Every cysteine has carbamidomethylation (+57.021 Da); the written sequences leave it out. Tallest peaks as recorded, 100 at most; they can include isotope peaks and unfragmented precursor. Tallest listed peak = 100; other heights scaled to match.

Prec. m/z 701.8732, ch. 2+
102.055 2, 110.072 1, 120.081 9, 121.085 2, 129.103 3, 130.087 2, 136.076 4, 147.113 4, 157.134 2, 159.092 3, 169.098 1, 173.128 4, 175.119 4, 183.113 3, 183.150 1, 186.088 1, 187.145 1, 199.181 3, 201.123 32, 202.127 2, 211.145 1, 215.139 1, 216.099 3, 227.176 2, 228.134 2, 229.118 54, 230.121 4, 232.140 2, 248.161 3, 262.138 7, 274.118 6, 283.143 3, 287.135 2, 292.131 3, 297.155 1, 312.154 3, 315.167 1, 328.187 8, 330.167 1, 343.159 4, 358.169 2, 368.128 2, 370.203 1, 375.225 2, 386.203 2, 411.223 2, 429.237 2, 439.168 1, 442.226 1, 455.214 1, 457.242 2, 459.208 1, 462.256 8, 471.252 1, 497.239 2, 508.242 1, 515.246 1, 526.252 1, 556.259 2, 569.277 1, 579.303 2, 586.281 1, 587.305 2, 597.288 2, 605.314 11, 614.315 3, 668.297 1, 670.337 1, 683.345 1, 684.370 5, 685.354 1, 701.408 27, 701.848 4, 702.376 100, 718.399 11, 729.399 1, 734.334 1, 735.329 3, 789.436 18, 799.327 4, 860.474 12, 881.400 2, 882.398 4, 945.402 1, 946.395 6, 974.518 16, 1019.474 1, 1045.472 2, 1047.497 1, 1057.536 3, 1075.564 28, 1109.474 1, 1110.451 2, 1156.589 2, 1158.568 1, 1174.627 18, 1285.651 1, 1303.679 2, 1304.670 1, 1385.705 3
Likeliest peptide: VEVTNAAIE[+14.0157]SLDK 90%
Molecular formula: C60H103N15O23
Calculated mass: 1401.7351 Da
Error: -2.3 ppm
Intensity explained: 51%
Cleavages seen: 12 of 12
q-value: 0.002
Observed mass: 1401.732 Da
Residues the ladder does not order: none
Identified fragments:
m/z 147.113: y1
m/z 262.138: y2
m/z 375.225: y3
m/z 462.256: y4
m/z 605.314: y5
m/z 718.399: y6
m/z 789.436: y7
m/z 860.474: y8
m/z 974.518: y9
m/z 1075.564: y10
m/z 1174.627: y11
m/z 1303.679: y12
m/z 229.118: b2
m/z 328.187: b3
m/z 429.237: b4
m/z 614.315: b6
m/z 685.354: b7
m/z 129.103: y1-H2O
m/z 130.087: y1-NH3
m/z 587.305: y5-H2O
m/z 579.303: y11-NH3^2+
m/z 411.223: b4-H2O
m/z 526.252: b5-NH3
m/z 597.288: b6-NH3
m/z 201.123: a2
m/z 186.088: int. NA
m/z 216.099: int. TN
m/z 287.135: int. TNA
m/z 297.155: int. VTN-H2O
m/z 312.154: int. EVT-H2O
m/z 315.167: int. VTN
m/z 330.167: int. EVT
m/z 386.203: int. VTNA
m/z 459.208: int. E[+14.0157]SLD
m/z 102.055: immonium E
m/z 202.127: a2 isotope
m/z 230.121: b2 isotope

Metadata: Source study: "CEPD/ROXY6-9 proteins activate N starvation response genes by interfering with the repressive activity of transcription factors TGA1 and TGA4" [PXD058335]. Species: Arabidopsis thaliana. Proximity labeling (TurboID) was used to identify proteins near the glutaredoxin-like protein ROXY9/CEPD in Arabidopsis roots, to understand how CEPDs activate nitrogen starvation response genes through TGA1/TGA4 transcription factors. Roots from UBQ10:HA2-TurboID-ROXY9 lines (cepd quadruple mutant background) and a UBQ10:HA2-TurboID control line, grown under full-nutrition or full-to-low nitrogen transfer regimes, were biotin-labeled in 4 independent experiments. Conditions of this sample: strain: Col-0; material: root; treatment: biotin 150 µM, 1 h; extract: streptavidin pull-down of biotinylated proteins. enzyme=trypsin. Run on Q Exactive HF. Fragments with a clear isotope pattern were recalculated as singly charged ions.